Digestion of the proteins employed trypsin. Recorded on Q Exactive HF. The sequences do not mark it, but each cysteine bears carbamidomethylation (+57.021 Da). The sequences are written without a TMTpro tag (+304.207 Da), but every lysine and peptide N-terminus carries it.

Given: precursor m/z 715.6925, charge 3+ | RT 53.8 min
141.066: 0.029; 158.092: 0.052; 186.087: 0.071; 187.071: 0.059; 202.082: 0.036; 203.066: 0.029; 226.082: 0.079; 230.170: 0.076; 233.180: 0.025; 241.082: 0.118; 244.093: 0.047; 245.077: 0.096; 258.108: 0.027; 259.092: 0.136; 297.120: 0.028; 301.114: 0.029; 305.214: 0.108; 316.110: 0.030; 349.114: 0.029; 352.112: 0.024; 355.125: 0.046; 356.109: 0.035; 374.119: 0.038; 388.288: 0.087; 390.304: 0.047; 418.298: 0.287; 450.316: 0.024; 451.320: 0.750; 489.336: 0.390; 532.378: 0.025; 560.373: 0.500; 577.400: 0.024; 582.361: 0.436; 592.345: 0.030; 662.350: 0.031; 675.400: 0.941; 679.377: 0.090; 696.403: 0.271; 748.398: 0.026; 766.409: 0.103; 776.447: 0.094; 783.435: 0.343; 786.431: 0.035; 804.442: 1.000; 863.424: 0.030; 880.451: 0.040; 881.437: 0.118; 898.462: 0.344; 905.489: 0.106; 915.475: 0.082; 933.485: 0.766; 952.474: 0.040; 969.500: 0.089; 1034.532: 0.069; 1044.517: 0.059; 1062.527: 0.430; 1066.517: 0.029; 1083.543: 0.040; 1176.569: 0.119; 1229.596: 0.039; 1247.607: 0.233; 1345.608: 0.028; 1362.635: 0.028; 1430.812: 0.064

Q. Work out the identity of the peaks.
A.
| m/z | ion |
|---|---|
| 451.320 | y1 +K |
| 582.361 | y2 +M |
| 696.403 | y3 +N |
| 783.435 | y4 +S |
| 898.462 | y5 +D |
| 969.500 | y6 +A |
| 1083.543 | y7 +N |
| 418.298 | b1 +L |
| 489.336 | b2 +A |
| 560.373 | b3 +A |
| 675.400 | b4 +D |
| 804.442 | b5 +E |
| 933.485 | b6 +E |
| 1062.527 | b7 +E |
| 1176.569 | b8 +N |
| 1247.607 | b9 +A |
| 1362.635 | b10 +D |
| 679.377 | y3-NH3 |
| 766.409 | y4-NH3 |
| 880.451 | y5-H2O |
| 881.437 | y5-NH3 |
| 952.474 | y6-NH3 |
| 1066.517 | y7-NH3 |
| 786.431 | b5-H2O |
| 915.475 | b6-H2O |
| 1044.517 | b7-H2O |
| 1229.596 | b9-H2O |
| 1345.608 | b10-NH3 |
| 390.304 | a1 |
| 532.378 | a3 |
| 776.447 | a5 |
| 905.489 | a6 |
| 1034.532 | a7 |
| 158.092 | int. NA-CO |
| 186.087 | int. NA |
| 187.071 | int. AD |
| 202.082 | int. SN |
| 203.066 | int. DS |
| 226.082 | int. EN-H2O |
| 241.082 | int. EE-H2O |
| 244.093 | int. EN |
| 245.077 | int. DE |
| 258.108 | int. AAD |
| 259.092 | int. EE |
| 301.114 | int. NAD |
| 356.109 | int. DEE-H2O |
| 374.119 | int. DEE |
| 305.214 | whole tag |

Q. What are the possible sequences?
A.
  LAADEEENADSNMK (99%)